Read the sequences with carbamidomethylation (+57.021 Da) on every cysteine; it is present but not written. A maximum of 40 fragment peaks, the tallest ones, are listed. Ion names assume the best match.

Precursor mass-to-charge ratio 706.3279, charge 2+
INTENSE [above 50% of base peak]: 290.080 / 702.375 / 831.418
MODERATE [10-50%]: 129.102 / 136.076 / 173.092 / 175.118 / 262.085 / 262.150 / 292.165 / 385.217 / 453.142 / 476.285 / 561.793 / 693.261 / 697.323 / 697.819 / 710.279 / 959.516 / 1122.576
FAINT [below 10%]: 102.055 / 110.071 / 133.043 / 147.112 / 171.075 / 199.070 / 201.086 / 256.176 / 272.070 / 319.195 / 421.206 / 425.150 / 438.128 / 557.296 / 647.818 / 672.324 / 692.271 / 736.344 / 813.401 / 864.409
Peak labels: 102.055: imm(E); 133.043: a1; 136.076: imm(Y); 175.118: y1; 262.085: a2; 272.070: b2-18; 290.080: b2; 292.165: int YK; 421.206: int EYK; 425.150: a3; 453.142: b3; 476.285: y4; 561.793: y9^2; 692.271: b5-18; 697.323: p-18^2; 697.819: p-17^2; 702.375: y6; 710.279: b5; 813.401: y7-18; 831.418: y7; 959.516: y8; 1122.576: y9
Rank 1: CEYKEPESTLR
Conf.: secure, 99%
Theoretical neutral mass: 1410.6449 Da | Protein's organism: Homo sapiens | Measured neutral mass: 1410.641 Da | Residues the ladder does not order: C1-E2, P6-E7, S8-L10

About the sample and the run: The sample was prepared from Homo sapiens. Sample conditions: strain: K562; treatment: none (nuclear proteome); extract: nuclear extract, FASP digest; method: label-free, UPS2 spike-in. Peptide fragmentation: HCD.